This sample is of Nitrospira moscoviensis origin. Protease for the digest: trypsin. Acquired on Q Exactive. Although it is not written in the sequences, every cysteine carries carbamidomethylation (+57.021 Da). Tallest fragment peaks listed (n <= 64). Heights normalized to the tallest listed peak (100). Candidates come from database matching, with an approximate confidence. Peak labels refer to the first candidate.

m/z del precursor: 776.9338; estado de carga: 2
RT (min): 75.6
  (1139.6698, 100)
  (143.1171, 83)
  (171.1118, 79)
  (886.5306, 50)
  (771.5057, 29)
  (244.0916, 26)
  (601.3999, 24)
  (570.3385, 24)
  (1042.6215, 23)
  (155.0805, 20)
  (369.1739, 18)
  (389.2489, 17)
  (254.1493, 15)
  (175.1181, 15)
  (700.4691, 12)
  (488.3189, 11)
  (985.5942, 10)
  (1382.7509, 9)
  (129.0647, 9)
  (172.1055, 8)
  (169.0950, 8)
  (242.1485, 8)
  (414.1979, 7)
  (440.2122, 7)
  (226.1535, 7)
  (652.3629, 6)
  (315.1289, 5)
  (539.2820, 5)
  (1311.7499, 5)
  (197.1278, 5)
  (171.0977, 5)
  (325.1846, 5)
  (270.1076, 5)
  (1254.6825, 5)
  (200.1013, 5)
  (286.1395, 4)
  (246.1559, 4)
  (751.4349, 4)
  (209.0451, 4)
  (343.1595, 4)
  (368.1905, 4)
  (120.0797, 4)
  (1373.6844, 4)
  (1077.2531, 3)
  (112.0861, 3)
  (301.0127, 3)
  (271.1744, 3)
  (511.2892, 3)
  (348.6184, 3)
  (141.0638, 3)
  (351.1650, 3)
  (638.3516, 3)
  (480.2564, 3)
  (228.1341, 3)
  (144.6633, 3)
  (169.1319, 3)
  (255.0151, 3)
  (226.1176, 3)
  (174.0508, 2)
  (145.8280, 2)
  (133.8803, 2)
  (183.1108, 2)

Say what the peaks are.
y1	175.1181
y3	389.2489
y4	488.3189
y5	601.3999
y6	700.4691
y7	771.5057
y8	886.5306
y9	985.5942
y10	1042.6215
y11	1139.6698
y11++	570.3385
y14	1382.7509
b2	171.1118
b3	242.1485
b5	414.1979
y2-NH3	271.1744
a2	143.1171
int. AG	129.0647
int. PG	155.0805
int. VAG	228.1341
int. AGD	244.0916
int. PGV	254.1493
int. GDP	270.1076
int. VDA	286.1395
int. VAGD	343.1595
int. DPGV	369.1739
int. PGVDA	440.2122
int. PGVDAV	539.2820
immonium R-NH3	112.0861

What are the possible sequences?
AVAGDPGVDAVLVTIR
Conf.: 0.99
Not ruled out: n/a

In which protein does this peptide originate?
O-methyltransferase MdmC (mdmC, A0A0K2G8R7), residues 189 to 204.

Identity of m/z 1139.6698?
Assignment for m/z 1139.6698: y11, i.e. the last 11 residues (PGVDAVLVTIR), charge 1+.

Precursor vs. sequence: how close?
The calculated m/z is 776.9383, so the error is -5.8 ppm.

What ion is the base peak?
It is y11 at m/z 1139.6698: the last 11 residues (PGVDAVLVTIR), charge 1+.